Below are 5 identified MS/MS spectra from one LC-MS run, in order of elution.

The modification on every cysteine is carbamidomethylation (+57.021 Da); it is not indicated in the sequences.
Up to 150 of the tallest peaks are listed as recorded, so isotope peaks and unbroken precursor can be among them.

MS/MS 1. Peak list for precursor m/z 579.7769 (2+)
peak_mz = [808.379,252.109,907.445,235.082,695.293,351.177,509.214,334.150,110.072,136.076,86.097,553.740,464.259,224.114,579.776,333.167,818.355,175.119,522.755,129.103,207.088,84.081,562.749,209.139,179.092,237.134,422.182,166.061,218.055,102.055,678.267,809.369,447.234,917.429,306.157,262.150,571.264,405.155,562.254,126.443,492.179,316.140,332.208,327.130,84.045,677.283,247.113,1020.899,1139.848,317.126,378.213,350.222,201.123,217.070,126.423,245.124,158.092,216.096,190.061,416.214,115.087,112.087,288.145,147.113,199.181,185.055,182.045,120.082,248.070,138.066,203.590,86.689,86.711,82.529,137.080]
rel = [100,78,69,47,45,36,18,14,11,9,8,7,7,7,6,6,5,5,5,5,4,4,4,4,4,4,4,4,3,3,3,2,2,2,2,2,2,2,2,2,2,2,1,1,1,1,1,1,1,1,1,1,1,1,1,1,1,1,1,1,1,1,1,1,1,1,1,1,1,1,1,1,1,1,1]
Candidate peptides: {"NHVLWSCSR": "99%"}
Formula: C49H75N17O14S
Theoretical neutral mass: 1157.5400 Da
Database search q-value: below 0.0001
Protein match: Heterokaryon incompatibility domain-containing protein (SMACR_08522, A0A8S8ZHQ2)
Observed mass: 1157.539 Da
Order not shown by the fragments: none
Peak assignments: 175.12: y1 | 262.15: y2 | 422.18: y3 | 509.21: y4 | 695.29: y5 | 808.38: y6 | 907.45: y7 | 522.76: y8^2 | 252.11: b2 | 351.18: b3 | 464.26: b4 | 158.09: y1-NH3 | 245.12: y2-NH3 | 405.16: y3-NH3 | 677.28: y5-H2O | 678.27: y5-NH3 | 235.08: b2-NH3 | 333.17: b3-H2O | 334.15: b3-NH3 | 447.23: b4-NH3 | 224.11: a2 | 571.26: parent-NH3^2 | 579.78: parent^2 | 209.14: HV-CO internal | 237.13: HV internal | 248.07: SC internal | 350.22: HVL internal | 86.10: Imm-L/I | 110.07: Imm-H | 112.09: Imm-R-NH3

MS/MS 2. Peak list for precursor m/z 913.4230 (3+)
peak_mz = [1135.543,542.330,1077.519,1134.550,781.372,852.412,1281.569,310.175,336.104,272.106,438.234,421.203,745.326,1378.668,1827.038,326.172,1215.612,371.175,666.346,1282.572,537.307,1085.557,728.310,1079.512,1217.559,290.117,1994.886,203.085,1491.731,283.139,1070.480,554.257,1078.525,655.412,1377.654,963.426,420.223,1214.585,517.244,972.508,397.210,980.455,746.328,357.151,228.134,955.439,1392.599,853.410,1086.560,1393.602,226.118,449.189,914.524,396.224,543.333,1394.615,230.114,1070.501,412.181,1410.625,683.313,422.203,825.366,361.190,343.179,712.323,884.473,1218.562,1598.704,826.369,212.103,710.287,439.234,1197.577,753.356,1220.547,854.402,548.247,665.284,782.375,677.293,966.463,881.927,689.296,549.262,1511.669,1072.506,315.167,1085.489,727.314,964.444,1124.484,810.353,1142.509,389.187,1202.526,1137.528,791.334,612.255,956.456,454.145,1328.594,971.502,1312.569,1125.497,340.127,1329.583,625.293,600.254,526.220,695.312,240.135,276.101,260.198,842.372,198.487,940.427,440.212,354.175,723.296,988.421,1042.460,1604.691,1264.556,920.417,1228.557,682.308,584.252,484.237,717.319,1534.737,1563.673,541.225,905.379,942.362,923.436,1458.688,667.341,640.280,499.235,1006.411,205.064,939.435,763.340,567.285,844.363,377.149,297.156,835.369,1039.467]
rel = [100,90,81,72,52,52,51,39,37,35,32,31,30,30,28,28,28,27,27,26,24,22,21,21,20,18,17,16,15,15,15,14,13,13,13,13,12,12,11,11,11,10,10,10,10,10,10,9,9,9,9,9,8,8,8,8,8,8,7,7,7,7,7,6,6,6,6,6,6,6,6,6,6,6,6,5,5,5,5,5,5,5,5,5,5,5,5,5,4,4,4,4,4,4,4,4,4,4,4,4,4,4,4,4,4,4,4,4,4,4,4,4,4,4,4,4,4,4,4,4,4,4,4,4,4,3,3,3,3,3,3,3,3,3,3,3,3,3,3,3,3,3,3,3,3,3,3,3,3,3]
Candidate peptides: {"MASVQGGNPLDASTQM(ox)GPQADEVQYK": "99%"}
Formula: C113H180N32O43S2
Theoretical neutral mass: 2737.2323 Da
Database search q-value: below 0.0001
Protein match: aldehyde dehydrogenase (NAD(+)) (SMACR_03900, A0A8S8ZNS5)
Observed mass: 2737.247 Da
Order not shown by the fragments: M1-A2, G6-N8, L10-D11, A12-S13, T14-Q15, Y25-K26
Peak assignments: 310.18: y2 | 438.23: y3 | 537.31: y4 | 666.35: y5 | 781.37: y6 | 852.41: y7 | 980.46: y8 | 1077.52: y9 | 1134.55: y10 | 1281.57: y11 | 203.09: b2 | 290.12: b3 | 389.19: b4 | 517.24: b5 | 745.33: b8 | 842.37: b9 | 1070.50: b11 | 1228.56: b13 | 1604.69: b16 | 420.22: y3-H2O | 421.20: y3-NH3 | 835.37: y7-NH3 | 963.43: y8-NH3 | 1264.56: y11-NH3 | 1392.60: y12-NH3 | 940.43: y17-NH3^2 | 272.11: b3-H2O | 371.18: b4-H2O | 499.24: b5-H2O | 727.31: b8-H2O | 728.31: b8-NH3 | 825.37: b9-NH3 | 1124.48: b12-NH3 | 1312.57: b14-NH3 | 361.19: a4 | 212.10: NP internal | 226.12: PQ internal | 228.13: VQ internal | 230.11: TQ internal | 276.10: QM(ox) internal | 283.14: GPQ internal | 297.16: PQA internal | 315.17: SVQ internal | 326.17: PLD internal | 354.18: GPQA internal | 357.15: QGGN internal | 377.15: TQM(ox) internal | 397.21: PLDA internal | 412.18: PQAD internal | 440.21: NPLD internal | 484.24: PLDAS internal | 541.23: PQADE internal | 422.20: y3-NH3 isotope | 439.23: y3 isotope | 746.33: b8 isotope | 782.38: y6 isotope | 826.37: b9-NH3 isotope | 853.41: y7 isotope | 1078.53: y9 isotope | 1125.50: b12-NH3 isotope | 1282.57: y11 isotope | 1393.60: y12-NH3 isotope | 1394.62: y12-NH3 2nd isotope
Probably mixed in: M(ox)GMLYENSNDIPNAIK, 2+, precursor 913.43. Ions: 205.06: b2 | 260.20: y2 | 336.10: b3 | 449.19: b4 | 542.33: y5 | 612.26: b5 | 655.41: y6 | 1085.56: y10

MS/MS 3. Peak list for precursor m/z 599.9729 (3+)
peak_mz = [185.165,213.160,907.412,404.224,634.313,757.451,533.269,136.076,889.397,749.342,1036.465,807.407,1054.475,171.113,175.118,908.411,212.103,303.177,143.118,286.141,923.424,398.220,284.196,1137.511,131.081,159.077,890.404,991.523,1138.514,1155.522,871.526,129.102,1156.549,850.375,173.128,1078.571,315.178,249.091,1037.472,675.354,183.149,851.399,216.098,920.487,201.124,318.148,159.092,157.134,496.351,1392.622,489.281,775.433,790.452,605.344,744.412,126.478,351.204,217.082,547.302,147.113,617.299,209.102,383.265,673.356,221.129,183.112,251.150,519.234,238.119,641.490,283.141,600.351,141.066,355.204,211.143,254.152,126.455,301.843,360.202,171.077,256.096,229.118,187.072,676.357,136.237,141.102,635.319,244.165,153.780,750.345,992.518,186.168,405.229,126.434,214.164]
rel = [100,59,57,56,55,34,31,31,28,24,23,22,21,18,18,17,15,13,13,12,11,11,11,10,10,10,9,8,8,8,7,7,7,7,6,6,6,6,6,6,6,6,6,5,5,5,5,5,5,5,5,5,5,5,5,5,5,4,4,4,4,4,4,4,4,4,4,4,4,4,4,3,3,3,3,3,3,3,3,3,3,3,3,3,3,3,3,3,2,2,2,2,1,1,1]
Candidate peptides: {"VILGLM(ox)TFGTDTETGAR": "99%"}
Formula: C77H128N20O27S
Theoretical neutral mass: 1796.8979 Da
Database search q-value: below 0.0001
Protein match: NADP-dependent oxidoreductase domain-containing protein (SMACR_09251, A0A8S8ZJJ8)
Observed mass: 1796.897 Da
Order not shown by the fragments: V1-I2, L3-G4, G15-A16
Peak assignments: 175.12: y1 | 303.18: y3 | 404.22: y4 | 533.27: y5 | 634.31: y6 | 749.34: y7 | 850.38: y8 | 907.41: y9 | 1054.48: y10 | 1155.52: y11 | 213.16: b2 | 383.27: b4 | 496.35: b5 | 617.30: y6-NH3 | 889.40: y9-H2O | 1036.47: y10-H2O | 519.23: y10-NH3^2 | 1137.51: y11-H2O | 185.17: a2 | 131.08: GT-CO internal | 141.07: GT-H2O internal | 143.12: LG-CO internal | 159.08: GT internal | 171.11: LG internal | 217.08: TD internal | 249.09: M(ox)T internal | 284.20: ILG internal | 318.15: GLM(ox) internal | 186.17: a2 isotope | 214.16: b2 isotope | 405.23: y4 isotope | 635.32: y6 isotope | 750.35: y7 isotope | 890.40: y9-H2O isotope | 908.41: y9 isotope | 1037.47: y10-H2O isotope | 1138.51: y11-H2O isotope

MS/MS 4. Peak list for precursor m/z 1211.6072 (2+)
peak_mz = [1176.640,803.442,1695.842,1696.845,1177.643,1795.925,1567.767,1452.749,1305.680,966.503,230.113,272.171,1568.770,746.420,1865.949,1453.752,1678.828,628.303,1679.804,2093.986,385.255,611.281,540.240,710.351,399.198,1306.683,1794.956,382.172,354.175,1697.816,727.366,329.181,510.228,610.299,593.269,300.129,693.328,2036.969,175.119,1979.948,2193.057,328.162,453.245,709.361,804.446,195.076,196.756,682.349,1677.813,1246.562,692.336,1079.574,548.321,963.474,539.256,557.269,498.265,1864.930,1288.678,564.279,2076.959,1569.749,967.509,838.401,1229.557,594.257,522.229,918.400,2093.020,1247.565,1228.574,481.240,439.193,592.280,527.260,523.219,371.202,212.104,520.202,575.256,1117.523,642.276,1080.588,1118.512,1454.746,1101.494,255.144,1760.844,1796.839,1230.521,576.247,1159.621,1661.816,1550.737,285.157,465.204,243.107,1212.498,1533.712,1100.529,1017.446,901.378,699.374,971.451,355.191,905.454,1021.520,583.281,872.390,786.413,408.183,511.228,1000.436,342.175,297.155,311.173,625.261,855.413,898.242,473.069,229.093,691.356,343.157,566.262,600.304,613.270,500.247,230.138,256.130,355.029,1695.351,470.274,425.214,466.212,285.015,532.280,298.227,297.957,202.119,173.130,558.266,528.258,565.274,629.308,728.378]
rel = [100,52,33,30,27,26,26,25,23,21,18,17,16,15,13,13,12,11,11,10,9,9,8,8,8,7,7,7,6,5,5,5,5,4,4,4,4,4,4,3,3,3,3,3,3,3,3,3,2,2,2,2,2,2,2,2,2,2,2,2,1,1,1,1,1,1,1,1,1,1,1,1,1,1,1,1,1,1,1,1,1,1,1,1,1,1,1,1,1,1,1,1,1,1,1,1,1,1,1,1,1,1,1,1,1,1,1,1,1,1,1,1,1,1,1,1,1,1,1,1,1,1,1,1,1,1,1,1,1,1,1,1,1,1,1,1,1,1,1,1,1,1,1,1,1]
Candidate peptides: {"TQVGGNAVQDFEPLYGPTYLPR": "99%"}
Formula: C110H164N28O34
Theoretical neutral mass: 2421.1965 Da
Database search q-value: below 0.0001
Protein match: Sulfite reductase [NADPH] subunit beta (SMACR_07163, A0A8S8ZTY8)
Observed mass: 2421.200 Da
Order not shown by the fragments: T1-Q2, G4-N6, P17-T18
Peak assignments: 175.12: y1 | 272.17: y2 | 385.26: y3 | 548.32: y4 | 746.42: y6 | 803.44: y7 | 966.50: y8 | 1079.57: y9 | 1176.64: y10 | 1305.68: y11 | 1452.75: y12 | 1567.77: y13 | 1695.84: y14 | 1865.95: y16 | 230.11: b2 | 329.18: b3 | 557.27: b6 | 628.30: b7 | 727.37: b8 | 1117.52: b11 | 1246.56: b12 | 255.14: y2-NH3 | 786.41: y7-NH3 | 1159.62: y10-NH3 | 1550.74: y13-NH3 | 1677.81: y14-H2O | 1678.83: y14-NH3 | 212.10: b2-H2O | 311.17: b3-H2O | 425.21: b5-H2O | 539.26: b6-H2O | 540.24: b6-NH3 | 610.30: b7-H2O | 611.28: b7-NH3 | 709.36: b8-H2O | 710.35: b8-NH3 | 838.40: b9-NH3 | 1228.57: b12-H2O | 1229.56: b12-NH3 | 202.12: a2 | 699.37: a8 | 229.09: GGN internal | 243.11: GNA internal | 256.13: GPT internal | 285.16: QVG internal | 300.13: GGNA internal | 328.16: VGGN internal | 342.18: QVGG internal | 520.20: QDFE internal | 629.31: b7 isotope | 804.45: y7 isotope | 967.51: y8 isotope | 1177.64: y10 isotope | 1247.57: b12 isotope | 1306.68: y11 isotope | 1453.75: y12 isotope | 1454.75: y12 2nd isotope | 1568.77: y13 isotope | 1696.85: y14 isotope

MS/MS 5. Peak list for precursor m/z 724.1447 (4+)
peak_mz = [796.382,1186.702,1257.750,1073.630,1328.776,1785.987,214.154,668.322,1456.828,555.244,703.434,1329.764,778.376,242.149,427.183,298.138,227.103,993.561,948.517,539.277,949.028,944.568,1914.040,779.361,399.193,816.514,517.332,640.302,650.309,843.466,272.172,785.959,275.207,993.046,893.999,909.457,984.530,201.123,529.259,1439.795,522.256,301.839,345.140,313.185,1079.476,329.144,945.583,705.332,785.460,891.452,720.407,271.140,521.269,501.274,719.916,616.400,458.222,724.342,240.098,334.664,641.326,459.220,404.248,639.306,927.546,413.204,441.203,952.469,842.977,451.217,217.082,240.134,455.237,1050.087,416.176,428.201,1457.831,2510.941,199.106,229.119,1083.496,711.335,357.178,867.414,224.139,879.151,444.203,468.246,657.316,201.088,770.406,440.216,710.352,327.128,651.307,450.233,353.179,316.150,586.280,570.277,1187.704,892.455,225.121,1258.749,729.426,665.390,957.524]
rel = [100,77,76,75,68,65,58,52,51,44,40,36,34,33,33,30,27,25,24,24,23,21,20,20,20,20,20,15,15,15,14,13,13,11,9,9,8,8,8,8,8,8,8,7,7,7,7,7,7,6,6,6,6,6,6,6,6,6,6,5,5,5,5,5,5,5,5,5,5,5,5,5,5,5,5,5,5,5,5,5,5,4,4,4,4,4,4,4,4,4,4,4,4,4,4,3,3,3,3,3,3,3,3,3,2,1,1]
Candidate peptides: {"QLPEAEQLAQTDIQAAIEQLSVLEKK": "99%"}
Formula: C126H213N33O44
Theoretical neutral mass: 2892.5444 Da
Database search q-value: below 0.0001
Protein match: PCI domain-containing protein (SMACR_04308, A0A8S9A2G9)
Observed mass: 2892.550 Da
Order not shown by the fragments: Q1-L2, P3-E4
Peak assignments: 275.21: y2 | 404.25: y3 | 517.33: y4 | 616.40: y5 | 703.43: y6 | 816.51: y7 | 944.57: y8 | 1073.63: y9 | 1186.70: y10 | 1257.75: y11 | 1328.78: y12 | 1456.83: y13 | 785.46: y14^2 | 842.98: y15^2 | 1785.99: y16 | 1914.04: y17 | 957.52: y17^2 | 993.05: y18^2 | 242.15: b2 | 468.25: b4 | 539.28: b5 | 668.32: b6 | 796.38: b7 | 909.46: b8 | 927.55: y8-NH3 | 1439.80: y13-NH3 | 719.92: y13-H2O^2 | 720.41: y13-NH3^2 | 948.52: y17-H2O^2 | 984.53: y18-NH3^2 | 224.14: b2-H2O | 225.12: b2-NH3 | 450.23: b4-H2O | 451.22: b4-NH3 | 521.27: b5-H2O | 522.26: b5-NH3 | 650.31: b6-H2O | 778.38: b7-H2O | 779.36: b7-NH3 | 891.45: b8-H2O | 214.15: a2 | 199.11: PE-CO internal | 201.09: EA internal | 201.12: LS internal | 217.08: TD internal | 227.10: PE internal | 229.12: DI internal | 271.14: QAA internal | 298.14: PEA internal | 313.19: QLA internal | 327.13: QTD-H2O internal | 329.14: AEQ internal | 345.14: QTD internal | 357.18: DIQ internal | 416.18: AQTD internal | 427.18: PEAE internal | 458.22: QTDI internal | 651.31: b6-H2O isotope | 892.46: b8-H2O isotope | 1187.70: y10 isotope | 1258.75: y11 isotope | 1457.83: y13 isotope

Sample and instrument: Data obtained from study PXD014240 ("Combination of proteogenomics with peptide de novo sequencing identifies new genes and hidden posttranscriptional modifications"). Organism(s): Sordaria macrospora. Sample conditions: strain: R19027 (wild type); genotype: wild type; genome: PRJNA391581; material: mycelium; time: 7 days; medium: BMM liquid medium; method: trypsin digestion, pH 8. The digestion used trypsin.